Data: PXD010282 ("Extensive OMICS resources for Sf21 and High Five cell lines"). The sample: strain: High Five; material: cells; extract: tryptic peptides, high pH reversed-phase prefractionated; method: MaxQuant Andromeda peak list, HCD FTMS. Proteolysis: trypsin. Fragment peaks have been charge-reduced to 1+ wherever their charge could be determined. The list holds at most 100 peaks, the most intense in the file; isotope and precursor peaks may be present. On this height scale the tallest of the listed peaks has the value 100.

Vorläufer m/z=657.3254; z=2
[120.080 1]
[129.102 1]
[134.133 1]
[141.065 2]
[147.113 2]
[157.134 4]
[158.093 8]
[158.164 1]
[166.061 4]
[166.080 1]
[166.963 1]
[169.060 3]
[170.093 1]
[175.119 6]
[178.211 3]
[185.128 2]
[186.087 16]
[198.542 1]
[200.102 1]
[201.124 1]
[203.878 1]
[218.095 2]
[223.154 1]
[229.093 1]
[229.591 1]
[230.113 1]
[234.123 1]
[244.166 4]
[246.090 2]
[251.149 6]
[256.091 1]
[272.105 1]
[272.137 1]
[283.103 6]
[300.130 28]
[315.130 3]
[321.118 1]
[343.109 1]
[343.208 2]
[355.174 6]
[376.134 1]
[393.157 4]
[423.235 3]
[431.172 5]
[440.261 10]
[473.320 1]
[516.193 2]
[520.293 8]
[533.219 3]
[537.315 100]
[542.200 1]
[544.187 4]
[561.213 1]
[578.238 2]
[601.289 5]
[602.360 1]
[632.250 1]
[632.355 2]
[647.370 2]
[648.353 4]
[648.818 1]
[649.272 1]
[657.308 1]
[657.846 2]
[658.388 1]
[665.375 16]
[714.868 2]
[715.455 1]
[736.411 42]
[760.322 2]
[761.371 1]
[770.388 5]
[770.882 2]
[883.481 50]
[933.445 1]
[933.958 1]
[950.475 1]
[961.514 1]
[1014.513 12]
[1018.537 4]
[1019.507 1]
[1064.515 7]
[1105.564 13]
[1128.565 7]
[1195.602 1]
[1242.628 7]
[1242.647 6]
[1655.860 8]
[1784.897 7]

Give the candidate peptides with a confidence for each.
{"ANNMFAQPPPAR": "very strong"}

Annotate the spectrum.
175.119	y1
343.208	y3
440.261	y4
537.315	y5
665.375	y6
736.411	y7
883.481	y8
1014.513	y9
1128.565	y10
186.087	b2
300.130	b3
431.172	b4
578.238	b5
649.272	b6
423.235	y4-NH3
520.293	y5-NH3
648.353	y6-NH3
169.060	b2-NH3
283.103	b3-NH3
561.213	b5-NH3
632.250	b6-NH3
158.093	a2
272.137	a3
648.818	parent-NH3++
200.102	internal-AQ
218.095	internal-NM-CO
229.093	internal-NN
246.090	internal-NM
393.157	internal-NMF
120.080	Imm-F